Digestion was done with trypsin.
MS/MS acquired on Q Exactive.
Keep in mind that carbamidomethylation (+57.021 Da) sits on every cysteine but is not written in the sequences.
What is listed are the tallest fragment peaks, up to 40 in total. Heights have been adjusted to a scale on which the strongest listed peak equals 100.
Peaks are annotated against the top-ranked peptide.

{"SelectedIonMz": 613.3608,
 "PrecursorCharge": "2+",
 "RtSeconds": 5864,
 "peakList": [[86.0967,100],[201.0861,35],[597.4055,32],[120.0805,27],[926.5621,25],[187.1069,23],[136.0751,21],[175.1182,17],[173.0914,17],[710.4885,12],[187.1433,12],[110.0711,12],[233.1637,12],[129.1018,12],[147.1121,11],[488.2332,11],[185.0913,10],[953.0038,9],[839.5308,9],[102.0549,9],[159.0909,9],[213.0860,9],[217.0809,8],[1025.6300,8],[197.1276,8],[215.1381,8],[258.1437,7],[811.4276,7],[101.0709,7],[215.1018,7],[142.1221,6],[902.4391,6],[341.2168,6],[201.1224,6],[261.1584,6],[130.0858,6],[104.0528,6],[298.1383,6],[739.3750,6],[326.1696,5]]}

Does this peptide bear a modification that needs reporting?
No.

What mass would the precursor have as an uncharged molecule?
Evaluating 2 × (m/z − 1.00728) gives 1224.707 Da.

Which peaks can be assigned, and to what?
86.0967	imm L/I
102.0549	imm E
173.0914	a2
175.1182	y1
187.1069	internal VS
197.1276	internal PV
201.0861	b2
217.0809	internal SE
597.4055	y5
710.4885	y6
839.5308	y7
926.5621	y8
1025.6300	y9

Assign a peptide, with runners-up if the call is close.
{"AEVSELPVIIR": "almost certain"}